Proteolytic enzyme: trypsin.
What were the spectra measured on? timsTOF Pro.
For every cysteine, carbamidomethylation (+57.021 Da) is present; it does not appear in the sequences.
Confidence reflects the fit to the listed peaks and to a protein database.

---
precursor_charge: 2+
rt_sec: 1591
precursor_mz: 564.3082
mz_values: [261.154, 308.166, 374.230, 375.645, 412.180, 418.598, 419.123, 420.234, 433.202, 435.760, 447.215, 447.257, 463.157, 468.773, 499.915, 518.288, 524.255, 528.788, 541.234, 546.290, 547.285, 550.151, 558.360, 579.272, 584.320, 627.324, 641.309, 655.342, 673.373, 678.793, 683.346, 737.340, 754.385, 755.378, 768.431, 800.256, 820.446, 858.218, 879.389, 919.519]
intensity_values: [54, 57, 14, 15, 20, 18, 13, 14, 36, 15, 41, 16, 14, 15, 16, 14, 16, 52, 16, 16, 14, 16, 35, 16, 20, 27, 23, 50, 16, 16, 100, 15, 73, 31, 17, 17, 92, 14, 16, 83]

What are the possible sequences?
* AHVFDLAINK (near certain, 99%)

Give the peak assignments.
  261.154 y2
  374.230 y3
  558.360 y5
  673.373 y6
  820.446 y7
  919.519 y8
  528.788 y9 2+
  308.166 b3
  683.346 b6
  754.385 b7

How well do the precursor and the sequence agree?
From the calculated m/z, 564.3140, an error of -10.3 ppm follows.